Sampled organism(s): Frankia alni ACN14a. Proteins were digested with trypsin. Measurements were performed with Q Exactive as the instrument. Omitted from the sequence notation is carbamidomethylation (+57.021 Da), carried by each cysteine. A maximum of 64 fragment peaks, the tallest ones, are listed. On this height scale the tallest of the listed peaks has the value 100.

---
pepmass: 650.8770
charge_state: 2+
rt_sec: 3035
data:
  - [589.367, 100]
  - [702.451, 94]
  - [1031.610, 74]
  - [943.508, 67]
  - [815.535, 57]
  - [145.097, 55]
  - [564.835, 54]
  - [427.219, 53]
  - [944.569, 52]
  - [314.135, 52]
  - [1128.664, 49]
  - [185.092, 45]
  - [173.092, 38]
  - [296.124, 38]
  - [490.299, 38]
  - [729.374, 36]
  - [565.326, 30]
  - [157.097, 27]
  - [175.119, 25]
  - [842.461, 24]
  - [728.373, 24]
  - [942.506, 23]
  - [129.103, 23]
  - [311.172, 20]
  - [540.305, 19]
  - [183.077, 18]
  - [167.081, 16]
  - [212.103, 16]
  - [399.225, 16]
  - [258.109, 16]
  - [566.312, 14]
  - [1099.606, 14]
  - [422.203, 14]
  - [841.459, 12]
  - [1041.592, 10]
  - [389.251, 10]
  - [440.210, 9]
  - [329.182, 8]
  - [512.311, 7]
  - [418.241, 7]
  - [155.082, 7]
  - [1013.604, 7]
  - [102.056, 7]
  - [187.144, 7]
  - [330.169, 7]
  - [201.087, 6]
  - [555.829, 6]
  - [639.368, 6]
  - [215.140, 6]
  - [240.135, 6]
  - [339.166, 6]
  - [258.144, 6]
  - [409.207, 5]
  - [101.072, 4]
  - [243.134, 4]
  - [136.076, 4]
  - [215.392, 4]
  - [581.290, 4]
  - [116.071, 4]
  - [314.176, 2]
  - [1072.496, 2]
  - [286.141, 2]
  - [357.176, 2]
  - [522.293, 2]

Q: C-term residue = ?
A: Arginine (R).

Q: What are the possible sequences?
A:
#1 TAPSELIVTTLR, 0.99

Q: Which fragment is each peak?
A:
m/z 175.119: y1+ +R
m/z 389.251: y3+ +TL
m/z 490.299: y4+ +T
m/z 589.367: y5+ +V
m/z 702.451: y6+ +I
m/z 815.535: y7+ +L
m/z 1031.610: y9+ +SE
m/z 1128.664: y10+ +P
m/z 564.835: y10++
m/z 173.092: b2+ +TA
m/z 357.176: b4+ +PS
m/z 1013.604: y9-H2O+
m/z 555.829: y10-H2O++
m/z 155.082: b2-H2O+
m/z 339.166: b4-H2O+
m/z 581.290: b6-H2O+
m/z 145.097: a2+
m/z 329.182: a4+
m/z 157.097: int. PS-CO
m/z 167.081: int. PS-H2O
m/z 185.092: int. PS
m/z 187.144: int. TL-CO
m/z 215.140: int. TL
m/z 243.134: int. EL
m/z 296.124: int. PSE-H2O
m/z 314.135: int. PSE
m/z 330.169: int. SEL
m/z 427.219: int. PSEL
m/z 540.305: int. PSELI
m/z 639.368: int. PSELIV
m/z 102.056: imm E
Further peaks fit a co-eluting peptide: EAGVTLYFSGVR (2+), giving b2+ 201.087, b3+ 258.109, y4+ 418.241, y6+ 728.373, y7+ 841.459, y8+ 942.506